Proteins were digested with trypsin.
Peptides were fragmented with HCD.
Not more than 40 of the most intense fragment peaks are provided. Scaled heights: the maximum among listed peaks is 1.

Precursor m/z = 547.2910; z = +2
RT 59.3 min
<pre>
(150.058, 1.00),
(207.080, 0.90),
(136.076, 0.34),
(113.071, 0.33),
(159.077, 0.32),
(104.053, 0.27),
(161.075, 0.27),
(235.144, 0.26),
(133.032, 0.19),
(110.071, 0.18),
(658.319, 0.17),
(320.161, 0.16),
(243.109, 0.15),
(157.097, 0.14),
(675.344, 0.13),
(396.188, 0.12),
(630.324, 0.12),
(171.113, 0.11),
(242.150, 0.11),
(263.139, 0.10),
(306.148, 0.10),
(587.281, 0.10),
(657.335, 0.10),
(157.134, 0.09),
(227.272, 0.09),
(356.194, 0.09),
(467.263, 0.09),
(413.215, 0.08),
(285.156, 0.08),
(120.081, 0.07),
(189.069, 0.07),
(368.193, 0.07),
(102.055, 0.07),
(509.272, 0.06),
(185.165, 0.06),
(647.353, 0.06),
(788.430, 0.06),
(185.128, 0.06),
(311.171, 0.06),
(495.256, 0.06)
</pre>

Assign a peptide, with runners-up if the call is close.
YVGLNGAIVGM
How sure: very strong, 99%

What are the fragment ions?
y1 at 150.058, y2 at 207.080, y3 at 306.148, b2 at 263.139, b3 at 320.161, b7 at 675.344, b8 at 788.430, y2-H2O at 189.069, b6-NH3 at 587.281, b7-H2O at 657.335, b7-NH3 at 658.319, a2 at 235.144, a7 at 647.353, int VG at 157.097, int AI-CO at 157.134, int GL at 171.113, int AI at 185.128, int GAI at 242.150, int NGA at 243.109, int GLN at 285.156, int LNGA at 356.194, Imm-M at 104.053, Imm-Y at 136.076

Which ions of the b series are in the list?
b2, b3, b7 and b8.

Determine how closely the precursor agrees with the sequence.
The calculated m/z equals 547.2892; accordingly, the error equals +3.4 ppm.

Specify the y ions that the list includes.
y1, y2 and y3.

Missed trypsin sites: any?
No.